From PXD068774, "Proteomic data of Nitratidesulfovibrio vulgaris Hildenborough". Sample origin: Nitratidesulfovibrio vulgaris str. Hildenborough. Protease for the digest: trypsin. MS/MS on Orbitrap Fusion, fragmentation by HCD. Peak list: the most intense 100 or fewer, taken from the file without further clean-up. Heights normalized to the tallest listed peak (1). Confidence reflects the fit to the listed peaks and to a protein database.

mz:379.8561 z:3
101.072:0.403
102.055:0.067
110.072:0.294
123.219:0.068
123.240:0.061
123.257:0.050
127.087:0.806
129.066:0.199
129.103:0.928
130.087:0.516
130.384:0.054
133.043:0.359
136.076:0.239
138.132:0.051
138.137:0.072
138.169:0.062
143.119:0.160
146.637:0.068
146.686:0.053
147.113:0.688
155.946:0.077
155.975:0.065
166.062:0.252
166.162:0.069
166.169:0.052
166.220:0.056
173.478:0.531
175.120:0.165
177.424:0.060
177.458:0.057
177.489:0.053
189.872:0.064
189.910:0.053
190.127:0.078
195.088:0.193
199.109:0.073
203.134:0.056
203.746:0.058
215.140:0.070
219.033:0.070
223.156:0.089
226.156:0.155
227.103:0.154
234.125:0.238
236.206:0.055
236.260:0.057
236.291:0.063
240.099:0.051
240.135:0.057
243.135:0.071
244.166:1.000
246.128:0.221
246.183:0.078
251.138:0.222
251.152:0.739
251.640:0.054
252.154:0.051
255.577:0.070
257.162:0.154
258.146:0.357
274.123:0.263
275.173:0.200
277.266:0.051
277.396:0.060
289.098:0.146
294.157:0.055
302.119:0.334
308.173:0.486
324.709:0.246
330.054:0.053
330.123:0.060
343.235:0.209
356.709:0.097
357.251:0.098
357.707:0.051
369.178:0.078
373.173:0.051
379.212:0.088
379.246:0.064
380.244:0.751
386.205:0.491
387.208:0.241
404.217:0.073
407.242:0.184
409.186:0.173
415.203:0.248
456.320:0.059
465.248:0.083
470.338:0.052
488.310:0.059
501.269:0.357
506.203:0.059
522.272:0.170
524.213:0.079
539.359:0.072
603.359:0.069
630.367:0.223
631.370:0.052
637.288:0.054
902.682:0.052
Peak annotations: y1 +K (147.113) | y2 +Q (275.173) | y3 +E (404.217) | y4 +P (501.269) | y4++ (251.138) | b2 +LH (251.152) | b3 +G (308.173) | b4 +V (407.242) | b5 +D (522.272) | y1-H2O (129.103) | y1-NH3 (130.087) | y2-H2O (257.162) | y2-NH3 (258.146) | y3-H2O (386.205) | a2 (223.156) | a4 (379.246) | HGV internal (294.157) | HGVD internal (409.186) | Imm-Q (101.072) | Imm-E (102.055) | Imm-H (110.072) | y4++ 13C (251.640) | b2 13C (252.154) | y3-H2O 13C (387.208)
Potential peptides:
1. LHGVDDPEQK, 0.99
Elemental formula: C48H76N14O18
Calculated mass: 1136.5462 Da
Mass error: +0.2 ppm
Share of listed intensity explained: 40%
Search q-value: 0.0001
Protein match: GMP synthase [glutamine-hydrolyzing] (guaA, Q72D86)
Position in protein: 289-298
Species: Nitratidesulfovibrio vulgaris
Neutral mass: 1136.546 Da
Order not fixed by the main ion series: L1-H2